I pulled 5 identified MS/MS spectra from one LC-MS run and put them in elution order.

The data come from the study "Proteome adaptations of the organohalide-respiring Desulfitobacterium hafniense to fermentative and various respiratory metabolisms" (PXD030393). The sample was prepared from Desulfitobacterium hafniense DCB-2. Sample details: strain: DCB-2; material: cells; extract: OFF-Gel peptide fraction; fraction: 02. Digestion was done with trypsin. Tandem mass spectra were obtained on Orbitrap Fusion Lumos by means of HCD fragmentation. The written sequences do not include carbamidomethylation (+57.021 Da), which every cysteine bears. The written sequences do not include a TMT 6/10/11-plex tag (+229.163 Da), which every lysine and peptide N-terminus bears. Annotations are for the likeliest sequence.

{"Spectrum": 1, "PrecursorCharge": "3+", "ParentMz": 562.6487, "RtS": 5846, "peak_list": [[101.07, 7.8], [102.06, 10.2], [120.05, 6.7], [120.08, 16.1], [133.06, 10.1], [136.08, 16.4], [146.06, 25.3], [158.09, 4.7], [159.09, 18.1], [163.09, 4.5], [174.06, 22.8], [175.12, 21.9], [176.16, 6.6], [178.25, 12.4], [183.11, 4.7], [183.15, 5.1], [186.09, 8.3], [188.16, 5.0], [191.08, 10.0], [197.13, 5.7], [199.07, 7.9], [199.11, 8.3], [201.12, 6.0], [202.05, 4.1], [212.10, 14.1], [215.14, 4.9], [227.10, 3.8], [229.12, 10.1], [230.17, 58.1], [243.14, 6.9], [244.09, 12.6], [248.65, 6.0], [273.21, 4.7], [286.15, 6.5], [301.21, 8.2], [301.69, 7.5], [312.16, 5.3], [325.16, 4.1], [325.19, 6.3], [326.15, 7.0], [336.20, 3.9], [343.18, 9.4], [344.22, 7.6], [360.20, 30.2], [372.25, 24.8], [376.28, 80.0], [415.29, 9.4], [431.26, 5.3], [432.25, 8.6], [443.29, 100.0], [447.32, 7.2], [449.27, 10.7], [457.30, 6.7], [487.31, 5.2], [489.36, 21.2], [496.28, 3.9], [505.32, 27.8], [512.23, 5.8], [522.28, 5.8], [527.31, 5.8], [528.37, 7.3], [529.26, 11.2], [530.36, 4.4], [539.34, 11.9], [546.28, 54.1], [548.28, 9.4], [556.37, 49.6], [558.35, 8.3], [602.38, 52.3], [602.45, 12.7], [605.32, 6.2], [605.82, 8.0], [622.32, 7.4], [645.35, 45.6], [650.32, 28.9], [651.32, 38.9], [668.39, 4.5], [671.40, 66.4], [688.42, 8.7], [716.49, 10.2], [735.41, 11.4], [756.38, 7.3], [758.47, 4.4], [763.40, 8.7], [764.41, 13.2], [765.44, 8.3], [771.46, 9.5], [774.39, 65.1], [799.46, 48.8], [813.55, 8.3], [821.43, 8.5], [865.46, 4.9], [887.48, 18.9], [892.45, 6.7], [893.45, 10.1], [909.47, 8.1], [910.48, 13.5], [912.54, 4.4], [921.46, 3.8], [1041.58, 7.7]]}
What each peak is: Imm-Q = 101.07, Imm-E = 102.06, y1-NH3 = 158.09, Imm-W = 159.09, y1 = 175.12, internal GQ = 186.09, internal ID-CO = 201.12, internal LE-CO = 215.14, internal ID = 229.12, cleaved tag = 230.17, internal LE = 243.14, internal DQ = 244.09, a1 = 273.21, y2-NH3 = 286.15, b1 = 301.21, y3-NH3 = 343.18, y3 = 360.20, b2 = 372.25, a3 = 415.29, b3 = 443.29, a4 = 528.37, y4-NH3 = 529.26, y4 = 546.28, b4 = 556.37, y10++ = 622.32, y5 = 645.35, b5 = 671.40, y6-H2O = 756.38, a6 = 771.46, y6 = 774.39, b6 = 799.46, y7 = 887.48, b7 = 912.54, b8 = 1041.58
Leading candidate: AAAIDQLEVWGQR
Est. probability: 0.99
Modified residues: only the fixed ones
Calculated monoisotopic mass: 1684.9100 Da
Mass error: +8.5 ppm
Share of listed intensity explained: 51%
Species: Desulfitobacterium hafniense
Residues the ladder does not order: G11-Q12

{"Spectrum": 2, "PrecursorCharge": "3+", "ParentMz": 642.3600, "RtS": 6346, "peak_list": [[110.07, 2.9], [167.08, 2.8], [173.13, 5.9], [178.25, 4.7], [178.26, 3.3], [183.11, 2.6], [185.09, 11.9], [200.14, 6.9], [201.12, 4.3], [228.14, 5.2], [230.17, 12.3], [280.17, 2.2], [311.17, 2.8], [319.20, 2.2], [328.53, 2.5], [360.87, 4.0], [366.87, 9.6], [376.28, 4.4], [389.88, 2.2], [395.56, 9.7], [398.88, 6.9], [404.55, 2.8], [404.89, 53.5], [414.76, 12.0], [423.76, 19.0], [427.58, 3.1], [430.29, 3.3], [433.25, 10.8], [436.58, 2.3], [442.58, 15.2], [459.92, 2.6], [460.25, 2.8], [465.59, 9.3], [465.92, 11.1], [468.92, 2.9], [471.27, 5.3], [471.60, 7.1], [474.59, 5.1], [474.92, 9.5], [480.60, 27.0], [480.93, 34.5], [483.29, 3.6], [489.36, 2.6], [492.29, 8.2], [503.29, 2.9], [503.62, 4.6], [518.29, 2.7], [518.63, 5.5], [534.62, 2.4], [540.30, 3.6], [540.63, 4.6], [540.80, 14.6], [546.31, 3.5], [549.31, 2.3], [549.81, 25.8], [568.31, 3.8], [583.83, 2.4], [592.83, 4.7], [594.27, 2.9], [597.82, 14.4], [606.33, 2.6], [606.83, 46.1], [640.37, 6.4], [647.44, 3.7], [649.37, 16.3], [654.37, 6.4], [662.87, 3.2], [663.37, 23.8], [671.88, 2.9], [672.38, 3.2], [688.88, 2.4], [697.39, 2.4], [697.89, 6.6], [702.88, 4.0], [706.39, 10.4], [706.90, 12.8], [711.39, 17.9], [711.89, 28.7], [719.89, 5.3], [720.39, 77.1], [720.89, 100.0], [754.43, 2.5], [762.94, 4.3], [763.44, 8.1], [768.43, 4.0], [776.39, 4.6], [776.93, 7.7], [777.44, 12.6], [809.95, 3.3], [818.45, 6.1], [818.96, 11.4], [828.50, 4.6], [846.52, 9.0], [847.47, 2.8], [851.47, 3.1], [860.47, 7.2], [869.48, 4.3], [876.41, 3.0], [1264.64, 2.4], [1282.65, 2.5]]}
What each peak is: cleaved tag = 230.17, y1 = 376.28, b2 = 430.29, y2 = 489.36, y4 = 647.44, y10++ = 719.89, b5 = 776.39
Leading candidate: SLGCEIM[Oxidation]EISALK
Est. probability: 0.90
Modified residues: oxidation on M7
Calculated monoisotopic mass: 1924.0415 Da
Mass error: +8.6 ppm
Share of listed intensity explained: 4%
Species: Desulfitobacterium hafniense
Residues the ladder does not order: S1-L2, C4-E5, I6-I9, S10-A11

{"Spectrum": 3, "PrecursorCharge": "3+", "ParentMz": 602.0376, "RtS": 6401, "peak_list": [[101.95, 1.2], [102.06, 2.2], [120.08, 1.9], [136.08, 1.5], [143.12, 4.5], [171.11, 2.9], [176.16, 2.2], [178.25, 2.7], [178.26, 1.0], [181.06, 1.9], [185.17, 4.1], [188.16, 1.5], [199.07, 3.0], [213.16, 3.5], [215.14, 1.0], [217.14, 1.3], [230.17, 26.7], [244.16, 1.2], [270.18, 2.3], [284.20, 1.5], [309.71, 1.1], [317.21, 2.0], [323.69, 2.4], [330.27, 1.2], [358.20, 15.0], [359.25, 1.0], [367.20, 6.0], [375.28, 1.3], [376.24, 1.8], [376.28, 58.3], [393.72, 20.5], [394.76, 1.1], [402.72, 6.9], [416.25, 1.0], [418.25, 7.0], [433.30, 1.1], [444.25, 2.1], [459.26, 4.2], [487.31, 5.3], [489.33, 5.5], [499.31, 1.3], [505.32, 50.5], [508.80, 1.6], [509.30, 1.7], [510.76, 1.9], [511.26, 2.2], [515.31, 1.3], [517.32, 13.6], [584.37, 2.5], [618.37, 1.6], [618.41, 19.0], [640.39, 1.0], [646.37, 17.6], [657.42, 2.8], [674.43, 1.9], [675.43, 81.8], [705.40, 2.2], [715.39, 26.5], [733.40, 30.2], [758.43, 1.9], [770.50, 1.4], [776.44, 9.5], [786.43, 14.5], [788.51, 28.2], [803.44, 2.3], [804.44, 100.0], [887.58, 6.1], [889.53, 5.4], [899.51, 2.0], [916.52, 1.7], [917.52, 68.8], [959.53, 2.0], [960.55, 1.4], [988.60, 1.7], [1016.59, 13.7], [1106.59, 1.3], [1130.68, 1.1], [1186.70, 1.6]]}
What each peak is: Imm-E = 102.06, internal LG-CO = 143.12, internal LG = 171.11, internal LV-CO = 185.17, internal LV = 213.16, cleaved tag = 230.17, y2-H2O++ = 244.16, internal VLG = 270.18, internal ALV = 284.20, y3++ = 309.71, b1 = 317.21, y1-NH3 = 359.25, y1 = 376.28, y5++ = 394.76, b2 = 418.25, y2-H2O = 487.31, a3 = 489.33, b3-H2O = 499.31, y2 = 505.32, b3 = 517.32, a4 = 618.37, y3 = 618.41, b4 = 646.37, y4-H2O = 657.42, y4 = 675.43, a5 = 705.40, b5-H2O = 715.39, b5 = 733.40, y5-H2O = 770.50, a6 = 776.44, b6-H2O = 786.43, y5 = 788.51, b6 = 804.44, y6 = 887.58, a7 = 889.53, b7-H2O = 899.51, b7 = 917.52, a8 = 988.60, b8 = 1016.59, b10 = 1186.70
Leading candidate: STVESALVLGLEK
Est. probability: 0.99
Modified residues: only the fixed ones
Calculated monoisotopic mass: 1803.0759 Da
Mass error: +8.3 ppm
Share of listed intensity explained: 85%
Species: Desulfitobacterium hafniense
Residues the ladder does not order: none

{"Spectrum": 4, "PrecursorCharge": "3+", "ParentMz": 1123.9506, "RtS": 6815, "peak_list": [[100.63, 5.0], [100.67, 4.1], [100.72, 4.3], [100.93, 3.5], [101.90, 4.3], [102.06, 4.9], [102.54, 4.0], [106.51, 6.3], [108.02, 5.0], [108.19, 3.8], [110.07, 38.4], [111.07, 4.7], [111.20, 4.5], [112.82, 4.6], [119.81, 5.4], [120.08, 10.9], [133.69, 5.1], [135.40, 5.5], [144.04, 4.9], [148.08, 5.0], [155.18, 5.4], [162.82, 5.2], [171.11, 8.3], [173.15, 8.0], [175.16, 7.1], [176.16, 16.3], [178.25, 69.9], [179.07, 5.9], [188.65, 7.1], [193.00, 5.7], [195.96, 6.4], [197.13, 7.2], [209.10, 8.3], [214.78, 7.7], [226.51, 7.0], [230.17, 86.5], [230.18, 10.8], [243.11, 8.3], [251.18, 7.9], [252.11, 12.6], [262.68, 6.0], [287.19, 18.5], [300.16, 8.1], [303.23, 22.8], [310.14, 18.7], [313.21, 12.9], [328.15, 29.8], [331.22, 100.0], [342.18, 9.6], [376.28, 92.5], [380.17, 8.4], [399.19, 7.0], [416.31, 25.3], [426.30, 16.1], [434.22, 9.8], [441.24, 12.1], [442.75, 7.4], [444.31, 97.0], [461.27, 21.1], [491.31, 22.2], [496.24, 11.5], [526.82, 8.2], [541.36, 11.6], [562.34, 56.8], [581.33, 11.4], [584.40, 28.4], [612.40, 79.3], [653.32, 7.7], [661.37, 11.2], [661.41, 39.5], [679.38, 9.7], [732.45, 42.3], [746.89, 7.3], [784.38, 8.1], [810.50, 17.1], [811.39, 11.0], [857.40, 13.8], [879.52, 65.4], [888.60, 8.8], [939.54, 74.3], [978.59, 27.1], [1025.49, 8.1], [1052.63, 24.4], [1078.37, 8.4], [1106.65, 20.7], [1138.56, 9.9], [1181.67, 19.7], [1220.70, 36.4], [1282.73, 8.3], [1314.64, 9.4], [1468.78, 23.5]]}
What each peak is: Imm-E = 102.06, Imm-H = 110.07, Imm-F = 120.08, internal AV = 171.11, internal AH = 209.10, cleaved tag = 230.17, internal NQ = 243.11, internal HN = 252.11, internal GEI = 300.16, a1 = 303.23, internal PTE-H2O = 310.14, internal PTE = 328.15, b1 = 331.22, internal NQV = 342.18, y1 = 376.28, internal HNQ = 380.17, internal APTE = 399.19, a2 = 416.31, b2-H2O = 426.30, internal PTEI = 441.24, b2 = 444.31, y2 = 491.31, internal PAPTE = 496.24, b3 = 541.36, y3 = 562.34, a4 = 584.40, b4 = 612.40, y4 = 661.41, y10++ = 679.38, y5 = 732.45, b6 = 810.50, y6 = 879.52, b7 = 939.54, y7 = 978.59, b8 = 1052.63, y8 = 1106.65, b9 = 1181.67, y9 = 1220.70, b10 = 1282.73, b12 = 1468.78
Leading candidate: TLPAPTEIETGEIVGGFAHNQVFAVADK
Est. probability: 0.99
Modified residues: only the fixed ones
Calculated monoisotopic mass: 3368.8022 Da
Mass error: +8.2 ppm
Share of listed intensity explained: 73%
Species: Desulfitobacterium hafniense
Residues the ladder does not order: P5-T6, G11-E12, I13-A18

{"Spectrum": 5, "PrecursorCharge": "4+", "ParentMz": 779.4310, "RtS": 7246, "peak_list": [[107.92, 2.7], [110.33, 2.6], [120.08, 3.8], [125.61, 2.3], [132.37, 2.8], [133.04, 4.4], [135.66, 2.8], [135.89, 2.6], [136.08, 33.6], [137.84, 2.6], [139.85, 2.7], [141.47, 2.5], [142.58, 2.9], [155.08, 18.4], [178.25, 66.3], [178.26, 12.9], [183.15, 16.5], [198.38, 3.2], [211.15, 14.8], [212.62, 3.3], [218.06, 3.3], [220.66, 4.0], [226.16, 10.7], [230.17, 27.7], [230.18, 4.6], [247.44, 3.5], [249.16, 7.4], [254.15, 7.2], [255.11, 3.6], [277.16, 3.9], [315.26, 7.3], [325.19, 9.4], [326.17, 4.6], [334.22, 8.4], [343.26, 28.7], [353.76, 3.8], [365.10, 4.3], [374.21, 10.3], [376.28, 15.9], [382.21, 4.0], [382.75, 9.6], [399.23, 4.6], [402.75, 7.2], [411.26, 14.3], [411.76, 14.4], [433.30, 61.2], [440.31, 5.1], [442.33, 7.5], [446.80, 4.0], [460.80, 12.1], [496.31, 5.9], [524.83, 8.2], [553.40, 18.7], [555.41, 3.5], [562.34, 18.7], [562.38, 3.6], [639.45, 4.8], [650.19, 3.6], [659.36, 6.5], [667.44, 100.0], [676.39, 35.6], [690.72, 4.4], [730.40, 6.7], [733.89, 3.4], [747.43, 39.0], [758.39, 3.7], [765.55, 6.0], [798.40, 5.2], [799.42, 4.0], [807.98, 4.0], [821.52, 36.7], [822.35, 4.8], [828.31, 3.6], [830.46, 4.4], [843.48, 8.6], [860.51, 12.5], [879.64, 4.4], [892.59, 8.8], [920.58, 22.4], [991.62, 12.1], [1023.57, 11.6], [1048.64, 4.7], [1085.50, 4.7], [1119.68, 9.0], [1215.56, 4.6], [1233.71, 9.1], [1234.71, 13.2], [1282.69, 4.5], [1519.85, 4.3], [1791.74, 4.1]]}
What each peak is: Imm-C(cam) = 133.04, Imm-Y = 136.08, internal PG = 155.08, internal PL-CO = 183.15, internal PL = 211.15, internal CG = 218.06, cleaved tag = 230.17, internal LY-CO = 249.16, internal PGV = 254.15, internal LY = 277.16, a1 = 315.26, internal PLN = 325.19, internal LDP = 326.17, b1 = 343.26, internal CGM[Oxidation] = 365.10, internal PLY = 374.21, y1 = 376.28, internal LNPG = 382.21, internal LGLD = 399.23, y2 = 433.30, b2 = 440.31, b3 = 553.40, y3 = 562.34, a4 = 639.45, y4-NH3 = 659.36, b4 = 667.44, y4 = 676.39, y5-NH3 = 730.40, y5 = 747.43, b6 = 821.52, y6-NH3 = 843.48, y6 = 860.51, a7 = 892.59, b7 = 920.58, b8 = 991.62, y7 = 1023.57, b9 = 1048.64, b10 = 1119.68, y9 = 1233.71, y9 M+1 = 1234.71
Leading candidate: LPLNPGVAGACGM[Oxidation]LGLDPLYLANEGK
Est. probability: 0.99
Modified residues: oxidation on M13
Calculated monoisotopic mass: 3113.6659 Da
Mass error: +9.3 ppm
Share of listed intensity explained: 68%
Species: Desulfitobacterium hafniense
Residues the ladder does not order: P5-G6, C11-D17, P18-L19